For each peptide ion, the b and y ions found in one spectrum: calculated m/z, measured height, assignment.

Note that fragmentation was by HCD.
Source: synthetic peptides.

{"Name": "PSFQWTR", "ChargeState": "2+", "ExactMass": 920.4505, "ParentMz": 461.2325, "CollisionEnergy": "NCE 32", "peakList": {"175.119": [460, "y1"],"185.092": [190, "b2"],"276.167": [50, "y2"],"332.160": [20, "b3"],"460.219": [30, "b4"],"462.246": [170, "y3"],"590.305": [220, "y4"],"737.373": [509, "y5"],"747.346": [10, "b6"],"824.405": [999, "y6"]}}

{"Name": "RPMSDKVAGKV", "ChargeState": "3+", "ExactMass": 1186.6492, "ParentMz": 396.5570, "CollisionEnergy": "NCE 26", "peakList": {"118.086": [250, "y1"],"237.158": [100, "y5^2+"],"246.181": [160, "y2"],"254.161": [130, "b2"],"301.205": [130, "y6^2+"],"303.203": [230, "y3"],"358.181": [60, "b6^2+"],"374.240": [919, "y4"],"385.202": [280, "b3"],"407.716": [340, "b7^2+"],"443.234": [100, "b8^2+"],"471.745": [140, "b9^2+"],"472.234": [180, "b4"],"473.308": [519, "y5"],"516.281": [60, "y10^2+"],"535.792": [629, "b10^2+"],"587.261": [999, "b5"],"715.356": [619, "b6"],"814.424": [90, "b7"],"885.461": [90, "b8"],"942.483": [110, "b9"]}}

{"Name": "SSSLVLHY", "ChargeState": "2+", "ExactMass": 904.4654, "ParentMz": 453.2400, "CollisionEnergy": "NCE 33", "peakList": {"175.071": [280, "b2"],"182.081": [40, "y1"],"262.103": [30, "b3"],"319.140": [999, "y2"],"322.692": [20, "y5^2+"],"375.187": [20, "b4"],"432.224": [300, "y3"],"531.293": [290, "y4"],"644.377": [100, "y5"],"731.409": [140, "y6"],"818.441": [20, "y7"]}}

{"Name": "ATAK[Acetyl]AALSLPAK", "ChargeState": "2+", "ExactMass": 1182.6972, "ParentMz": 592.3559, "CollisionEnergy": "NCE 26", "peakList": {"147.113": [50, "y1"],"173.092": [120, "b2"],"218.150": [30, "y2"],"315.203": [490, "y3"],"414.235": [180, "b4"],"428.287": [140, "y4"],"470.795": [200, "y9^2+"],"485.272": [100, "b5"],"506.314": [340, "y10^2+"],"515.319": [230, "y5"],"556.309": [60, "b6"],"556.837": [70, "y11^2+"],"628.403": [200, "y6"],"669.393": [60, "b7"],"699.440": [519, "y7"],"756.425": [30, "b8"],"770.477": [999, "y8"],"869.509": [10, "b9"],"940.583": [280, "y9"],"1011.620": [270, "y10"]}}

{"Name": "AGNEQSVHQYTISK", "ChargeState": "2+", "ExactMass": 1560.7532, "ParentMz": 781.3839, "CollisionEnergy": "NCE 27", "peakList": {"147.113": [240, "y1"],"234.145": [999, "y2"],"243.109": [200, "b3"],"347.229": [300, "y3"],"372.151": [330, "b4"],"448.277": [340, "y4"],"500.210": [180, "b5"],"595.812": [170, "y10^2+"],"608.273": [150, "b11^2+"],"611.340": [390, "y5"],"660.333": [210, "y11^2+"],"664.815": [30, "b12^2+"],"686.310": [100, "b7"],"708.331": [140, "b13^2+"],"717.355": [420, "y12^2+"],"739.398": [430, "y6"],"745.865": [290, "y13^2+"],"823.369": [370, "b8"],"876.457": [969, "y7"],"951.428": [310, "b9"],"975.526": [300, "y8"],"1062.558": [799, "y9"],"1114.491": [360, "b10"],"1190.616": [370, "y10"],"1215.539": [300, "b11"],"1319.659": [80, "y11"],"1328.623": [430, "b12"],"1415.655": [150, "b13"],"1433.702": [70, "y12"]}}

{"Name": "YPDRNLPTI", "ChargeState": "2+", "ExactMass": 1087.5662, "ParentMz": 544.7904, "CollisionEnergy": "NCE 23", "peakList": {"132.102": [90, "y1"],"233.150": [40, "y2"],"261.123": [70, "b2"],"330.202": [729, "y3"],"376.150": [20, "b3"],"380.193": [130, "b6^2+"],"428.719": [290, "b7^2+"],"443.286": [20, "y4"],"463.259": [559, "y8^2+"],"479.243": [599, "b8^2+"],"532.251": [20, "b4"],"646.294": [40, "b5"],"713.430": [30, "y6"],"759.378": [999, "b6"],"828.457": [150, "y7"],"925.510": [160, "y8"],"957.479": [170, "b8"]}}

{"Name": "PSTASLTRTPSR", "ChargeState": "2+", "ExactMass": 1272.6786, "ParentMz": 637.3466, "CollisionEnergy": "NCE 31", "peakList": {"175.119": [999, "y1"],"185.092": [300, "b2"],"286.140": [140, "b3"],"357.177": [150, "b4"],"359.204": [240, "y3"],"444.209": [100, "b5"],"460.251": [340, "y4"],"494.780": [200, "y9^2+"],"545.304": [220, "y10^2+"],"588.820": [240, "y11^2+"],"814.442": [300, "b8"],"915.489": [170, "b9"],"1099.574": [699, "b11"]}}

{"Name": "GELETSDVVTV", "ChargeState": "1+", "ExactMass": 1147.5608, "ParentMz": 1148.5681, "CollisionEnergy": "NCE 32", "peakList": {"187.071": [589, "b2"],"219.134": [140, "y2"],"300.155": [999, "b3"],"429.198": [669, "b4"],"530.246": [450, "b5"],"617.278": [170, "b6"],"732.305": [500, "b7"],"831.373": [450, "b8"],"930.441": [70, "b9"]}}